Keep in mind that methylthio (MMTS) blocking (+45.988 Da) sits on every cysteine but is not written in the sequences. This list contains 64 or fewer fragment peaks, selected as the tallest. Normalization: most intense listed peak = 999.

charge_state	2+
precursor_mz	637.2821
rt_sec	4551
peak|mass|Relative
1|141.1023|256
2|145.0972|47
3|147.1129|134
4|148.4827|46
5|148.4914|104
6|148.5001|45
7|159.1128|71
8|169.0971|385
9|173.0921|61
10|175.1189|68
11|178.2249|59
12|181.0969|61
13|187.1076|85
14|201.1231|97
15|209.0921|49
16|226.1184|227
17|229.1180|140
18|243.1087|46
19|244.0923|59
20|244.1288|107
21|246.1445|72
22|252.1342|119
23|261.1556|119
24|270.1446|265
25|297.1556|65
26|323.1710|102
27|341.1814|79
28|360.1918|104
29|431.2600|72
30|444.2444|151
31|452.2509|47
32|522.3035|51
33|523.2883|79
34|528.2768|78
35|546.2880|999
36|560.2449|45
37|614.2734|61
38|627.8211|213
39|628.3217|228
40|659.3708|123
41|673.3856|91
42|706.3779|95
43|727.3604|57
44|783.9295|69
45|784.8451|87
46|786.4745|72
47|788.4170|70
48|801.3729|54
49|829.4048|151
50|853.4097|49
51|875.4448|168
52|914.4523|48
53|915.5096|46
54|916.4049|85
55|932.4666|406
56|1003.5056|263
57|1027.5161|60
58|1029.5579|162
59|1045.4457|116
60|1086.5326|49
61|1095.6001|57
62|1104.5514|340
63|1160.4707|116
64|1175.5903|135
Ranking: {"LDEDDYAYAAK": "90%"}
Mods: none
Explained intensity: 11%
Bond coverage: 7 of 10
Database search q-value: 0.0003
Protein: TATA box-binding protein-associated factor RNA polymerase I subunit A (Taf1a, P97357)
Protein positions: 202-212
Protein's organism: Mus musculus
Order not shown by the fragments: D5-Y6, Y8-A10
Assignments:
y1 147.11
a2 201.12
b2 229.12
y4 452.25
y5 523.29
y7 801.37
y8 916.40
y9 1045.45
y10 1160.47
Likely also present: DKNELLEAVNK [z=2] - b2 244.13, y2 261.16, y4 431.26, y6 673.39, y7 786.47, y8 915.51, y9 1029.56

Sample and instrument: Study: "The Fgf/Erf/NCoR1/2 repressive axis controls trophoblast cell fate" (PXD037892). Material from Mus musculus was analysed. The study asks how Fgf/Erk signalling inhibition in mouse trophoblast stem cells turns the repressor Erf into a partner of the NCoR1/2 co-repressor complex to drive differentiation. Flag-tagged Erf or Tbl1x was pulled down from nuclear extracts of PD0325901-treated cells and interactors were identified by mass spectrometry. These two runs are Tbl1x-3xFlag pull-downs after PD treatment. Recorded for this sample: strain: TSGFP trophoblast stem cell line; material: trophoblast stem cells; genotype: Tbl1x-3xFlag overexpression; treatment: PD0325901; dose: 3 µM; extract: anti-FLAG co-immunoprecipitation of nuclear extract, on-bead digest; method: Orbitrap Fusion Lumos. Proteolysis was carried out with trypsin. Fragmentation technique: HCD.